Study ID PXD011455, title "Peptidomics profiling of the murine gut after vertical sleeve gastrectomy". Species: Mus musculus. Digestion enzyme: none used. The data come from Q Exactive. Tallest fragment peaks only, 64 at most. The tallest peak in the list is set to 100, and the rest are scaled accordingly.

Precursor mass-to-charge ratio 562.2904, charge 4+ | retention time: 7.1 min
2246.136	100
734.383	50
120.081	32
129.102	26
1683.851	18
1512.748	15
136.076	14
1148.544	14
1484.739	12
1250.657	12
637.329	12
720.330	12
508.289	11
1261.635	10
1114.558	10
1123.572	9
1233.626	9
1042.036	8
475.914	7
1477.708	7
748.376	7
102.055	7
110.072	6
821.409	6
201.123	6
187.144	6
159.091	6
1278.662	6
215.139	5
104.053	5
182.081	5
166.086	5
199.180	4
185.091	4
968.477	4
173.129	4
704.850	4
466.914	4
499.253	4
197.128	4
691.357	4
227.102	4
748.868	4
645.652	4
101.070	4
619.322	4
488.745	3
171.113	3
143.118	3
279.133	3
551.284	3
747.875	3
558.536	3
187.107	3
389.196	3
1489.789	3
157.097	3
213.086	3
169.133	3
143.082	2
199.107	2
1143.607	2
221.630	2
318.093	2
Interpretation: (+42.01)-SRRYDSRTTIFSPEGRLY - 99%
PTMs: acetylation on the N-terminus
Elemental formula: C98H152N30O31
Calculated mass: 2245.1240 Da
Precursor error: +3.8 ppm
Intensity explained: 67%
Bonds covered: 9 of 17
From protein: Proteasome subunit alpha type-4 (Psma4, Q9R1P0)
Residues: 2-19
Residues the ladder does not order: S1-R3, Y4-D5, S6-T9, G15-L17
Ion assignments: 182.081 y1 +Y; 508.289 y4 +GRL; 637.329 y5 +E; 734.383 y6 +P; 821.409 y7 +S; 968.477 y8 +F; 221.630 b3²⁺ +(+42.01)-SRR; 720.330 b5 +YD; 389.196 b9³⁺; 1278.662 b10 +I; 475.914 b11³⁺ +F; 1512.748 b12 +S; 619.322 y5-H2O; 1148.544 b9-NH3; 1261.635 b10-NH3; 704.850 b11-NH3²⁺; 747.875 b12-H2O²⁺; 748.376 b12-NH3²⁺; 102.055 a1; 1250.657 a10; 1123.572 precursor²⁺; 2246.136 precursor; 157.097 internal SP-CO; 185.091 internal SP; 187.144 internal TI-CO; 197.128 internal TI-H2O; 199.107 internal PE-CO; 215.139 internal TI; 227.102 internal PE; 120.081 immonium F; 136.076 immonium Y